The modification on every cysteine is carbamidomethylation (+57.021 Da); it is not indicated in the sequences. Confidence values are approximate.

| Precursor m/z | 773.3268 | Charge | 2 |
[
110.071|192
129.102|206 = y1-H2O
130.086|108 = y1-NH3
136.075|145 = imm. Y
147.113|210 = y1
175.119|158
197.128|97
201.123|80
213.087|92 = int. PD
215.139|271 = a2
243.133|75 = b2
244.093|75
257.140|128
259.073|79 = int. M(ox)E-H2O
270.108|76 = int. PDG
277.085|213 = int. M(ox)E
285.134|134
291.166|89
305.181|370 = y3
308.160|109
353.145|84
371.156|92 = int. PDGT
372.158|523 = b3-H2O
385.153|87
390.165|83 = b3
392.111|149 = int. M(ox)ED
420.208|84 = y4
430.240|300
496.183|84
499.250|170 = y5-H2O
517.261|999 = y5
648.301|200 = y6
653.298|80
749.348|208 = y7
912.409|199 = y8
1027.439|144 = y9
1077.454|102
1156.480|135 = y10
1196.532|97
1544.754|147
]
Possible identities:
* ELM(ox)EDYTMPDGTK, high, 99%
Calculated mass: 1544.6375 Da | Precursor neutral mass: 1544.639 Da | Residues whose order the peaks leave open: E1-L2, G11-T12

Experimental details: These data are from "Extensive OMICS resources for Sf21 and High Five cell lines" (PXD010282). Species listed for the study: Spodoptera frugiperda and Trichoplusia ni. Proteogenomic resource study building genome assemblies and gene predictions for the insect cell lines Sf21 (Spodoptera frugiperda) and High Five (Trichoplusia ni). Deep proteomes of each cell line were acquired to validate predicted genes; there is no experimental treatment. Sample details: strain: Sf21; material: cells; extract: tryptic peptides, high pH reversed-phase prefractionated; method: MaxQuant Andromeda peak list, HCD FTMS. Digestion protease: trypsin. Fragment m/z values are singly charged equivalents where a charge could be assigned, and as recorded otherwise.